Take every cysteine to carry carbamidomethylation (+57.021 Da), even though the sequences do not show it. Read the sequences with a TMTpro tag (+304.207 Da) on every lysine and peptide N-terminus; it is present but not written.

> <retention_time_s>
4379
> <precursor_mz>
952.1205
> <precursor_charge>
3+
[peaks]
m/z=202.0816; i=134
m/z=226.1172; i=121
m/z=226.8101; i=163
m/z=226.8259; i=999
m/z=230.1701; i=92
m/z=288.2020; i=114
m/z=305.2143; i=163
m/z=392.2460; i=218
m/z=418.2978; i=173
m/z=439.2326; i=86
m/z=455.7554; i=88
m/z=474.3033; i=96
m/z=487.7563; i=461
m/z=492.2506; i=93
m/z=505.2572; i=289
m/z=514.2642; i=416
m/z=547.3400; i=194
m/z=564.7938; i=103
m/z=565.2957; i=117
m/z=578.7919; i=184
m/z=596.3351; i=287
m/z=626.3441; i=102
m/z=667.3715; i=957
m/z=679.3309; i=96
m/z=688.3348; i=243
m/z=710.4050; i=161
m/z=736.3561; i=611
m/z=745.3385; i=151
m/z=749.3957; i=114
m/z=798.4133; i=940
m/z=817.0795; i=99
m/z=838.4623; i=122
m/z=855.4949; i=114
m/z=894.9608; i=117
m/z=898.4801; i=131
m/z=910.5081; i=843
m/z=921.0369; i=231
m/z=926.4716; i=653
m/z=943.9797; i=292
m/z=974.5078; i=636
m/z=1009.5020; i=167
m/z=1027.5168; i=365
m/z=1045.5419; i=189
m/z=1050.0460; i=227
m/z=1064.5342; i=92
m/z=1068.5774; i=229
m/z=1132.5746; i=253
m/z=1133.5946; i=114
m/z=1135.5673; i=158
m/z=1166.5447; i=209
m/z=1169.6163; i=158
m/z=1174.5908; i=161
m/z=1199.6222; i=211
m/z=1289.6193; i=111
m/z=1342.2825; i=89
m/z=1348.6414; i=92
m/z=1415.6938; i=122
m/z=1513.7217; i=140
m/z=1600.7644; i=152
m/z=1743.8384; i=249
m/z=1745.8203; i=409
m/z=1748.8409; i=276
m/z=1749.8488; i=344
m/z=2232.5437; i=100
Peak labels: y2 288.2020, y4 474.3033, y6 749.3957, y7^2 439.2326, y8 974.5078, y8^2 487.7563, y9 1045.5419, y10 1132.5746, b1 392.2460, b3 596.3351, b4 667.3715, b5 798.4133, b6 926.4716, b7 1027.5168, b8 1174.5908, y8-CH4SO 910.5081, y8-CH4SO^2 455.7554, y10-CH4SO 1068.5774, y11-CH4SO 1199.6222, y13-CH4SO 1415.6938, b7-H2O 1009.5020, a6 898.4801, intact tag 305.2143
Plausible peptides: {"SFGAMQTFNSSEMSAPQM(ox)QSVLR": "99%"}
Chemical formula: C114[13C]7H193N31[15N]2O40S3 | Calculated monoisotopic mass: 2853.3420 Da | Matched intensity: 47% | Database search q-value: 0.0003 | Order not fixed by the main ion series: F2-G3, N9-M13, M18-Q19, S20-V21, L22-R23

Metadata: Proteins were proteolysed with trypsin. Instrument for these spectra: Orbitrap Fusion Lumos.